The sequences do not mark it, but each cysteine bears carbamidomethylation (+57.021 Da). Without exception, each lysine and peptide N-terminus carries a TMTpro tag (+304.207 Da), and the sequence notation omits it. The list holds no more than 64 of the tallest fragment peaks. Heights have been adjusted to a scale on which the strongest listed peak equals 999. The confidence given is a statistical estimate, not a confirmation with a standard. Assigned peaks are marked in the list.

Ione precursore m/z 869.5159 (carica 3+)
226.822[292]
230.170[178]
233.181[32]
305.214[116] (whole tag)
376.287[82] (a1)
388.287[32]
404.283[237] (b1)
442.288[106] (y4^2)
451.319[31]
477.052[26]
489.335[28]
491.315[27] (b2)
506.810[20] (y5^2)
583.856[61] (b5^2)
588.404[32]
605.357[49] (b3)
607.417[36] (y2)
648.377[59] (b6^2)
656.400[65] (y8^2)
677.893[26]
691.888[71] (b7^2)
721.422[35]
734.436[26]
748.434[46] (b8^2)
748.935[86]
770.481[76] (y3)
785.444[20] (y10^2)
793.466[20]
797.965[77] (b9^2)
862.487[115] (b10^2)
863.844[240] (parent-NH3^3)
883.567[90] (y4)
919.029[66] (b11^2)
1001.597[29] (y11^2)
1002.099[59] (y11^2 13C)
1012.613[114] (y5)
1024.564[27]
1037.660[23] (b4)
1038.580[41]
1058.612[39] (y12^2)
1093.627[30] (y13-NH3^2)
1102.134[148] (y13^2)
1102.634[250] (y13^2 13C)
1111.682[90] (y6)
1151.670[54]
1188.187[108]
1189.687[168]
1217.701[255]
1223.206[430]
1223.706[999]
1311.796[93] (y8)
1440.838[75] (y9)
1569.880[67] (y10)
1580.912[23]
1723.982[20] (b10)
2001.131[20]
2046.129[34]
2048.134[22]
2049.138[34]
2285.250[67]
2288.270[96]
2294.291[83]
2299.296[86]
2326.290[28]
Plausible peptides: {"VSNKEESLVEIYKR": "confident"}
Mods: only the fixed ones; Chemical formula: C98[13C]21H199N23[15N]6O34; Calculated mass: 2605.5261 Da; Mass error: -0.1 ppm; Intensity explained: 44%; Cleavages seen: 12 of 13; Protein match: DNA-directed RNA polymerase subunit beta (rpoB, Q6MJ09); Protein positions: 376-389; Species: Bdellovibrio bacteriovorus; Residues whose order the peaks leave open: K13-R14

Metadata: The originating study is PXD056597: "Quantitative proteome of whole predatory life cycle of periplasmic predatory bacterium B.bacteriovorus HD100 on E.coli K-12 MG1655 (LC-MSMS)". The sample is from Bdellovibrio bacteriovorus HD100. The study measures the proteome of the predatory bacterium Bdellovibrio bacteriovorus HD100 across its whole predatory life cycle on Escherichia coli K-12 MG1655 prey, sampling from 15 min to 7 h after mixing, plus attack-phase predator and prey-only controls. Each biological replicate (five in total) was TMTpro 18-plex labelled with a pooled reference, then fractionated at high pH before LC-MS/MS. Sample conditions: strain: HD100 and K-12 MG1655; material: cell pellet; genotype: wild type; medium: Ca/HEPES buffer. Proteolysis was carried out with trypsin. Acquired on Orbitrap Fusion Lumos.